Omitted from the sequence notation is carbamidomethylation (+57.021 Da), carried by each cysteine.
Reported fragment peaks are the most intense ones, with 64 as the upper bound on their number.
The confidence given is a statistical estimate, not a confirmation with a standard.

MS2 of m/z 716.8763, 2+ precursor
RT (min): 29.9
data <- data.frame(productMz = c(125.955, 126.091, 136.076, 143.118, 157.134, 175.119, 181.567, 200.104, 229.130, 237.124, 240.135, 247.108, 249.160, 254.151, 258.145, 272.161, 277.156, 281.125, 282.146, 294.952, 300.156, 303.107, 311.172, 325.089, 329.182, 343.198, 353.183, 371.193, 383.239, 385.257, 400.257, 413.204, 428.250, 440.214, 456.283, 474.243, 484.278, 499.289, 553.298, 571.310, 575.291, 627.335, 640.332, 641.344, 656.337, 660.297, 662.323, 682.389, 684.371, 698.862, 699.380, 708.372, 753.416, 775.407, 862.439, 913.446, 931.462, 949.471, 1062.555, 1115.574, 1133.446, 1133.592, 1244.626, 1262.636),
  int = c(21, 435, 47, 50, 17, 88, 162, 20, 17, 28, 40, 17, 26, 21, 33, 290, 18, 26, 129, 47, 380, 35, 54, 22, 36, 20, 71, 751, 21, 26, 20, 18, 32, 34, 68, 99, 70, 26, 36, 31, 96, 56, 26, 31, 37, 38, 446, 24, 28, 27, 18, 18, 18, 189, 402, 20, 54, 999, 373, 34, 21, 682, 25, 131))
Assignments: 126.091 [imm. K(ac)-NH3], 143.118 [a(1)+], 175.119 [y(1)+], 272.161 [a(2)+], 282.146 [b(2)-H2O+], 300.156 [b(2)+], 343.198 [a(3)+], 353.183 [b(3)-H2O+], 371.193 [b(3)+], 456.283 [a(4)+], 474.243 [y(4)+], 484.278 [b(4)+], 553.298 [b(5)-H2O+], 571.310 [b(5)+], 575.291 [y(5)+], 640.332 [b(6)-H2O+], 662.323 [y(6)+], 753.416 [b(7)-H2O+], 775.407 [y(7)+], 862.439 [y(8)+], 931.462 [y(9)-H2O+], 949.471 [y(9)+], 1062.555 [y(10)+], 1115.574 [y(11)-H2O+], 1133.592 [y(11)+], 1244.626 [y(12)-H2O+], 1262.636 [y(12)+]
Candidates:
#1 K(+42.01)EALSSISTGNQR, probability 99%
Elemental formula: C58H101N19O23
Precursor mass error: +4.4 ppm
Backbone bonds with an ion: 10 of 12
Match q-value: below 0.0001
Source protein: rDNA transcriptional regulator POL5 (POL5, P39985)
Protein positions: 821-833
Species: Saccharomyces cerevisiae
Order taken from the database: G10-Q12

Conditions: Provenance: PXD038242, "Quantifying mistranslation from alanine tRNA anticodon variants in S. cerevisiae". The sample is from Saccharomyces cerevisiae. Proteins were subjected to digestion with trypsin. Instrument and fragmentation method: Orbitrap Eclipse, HCD.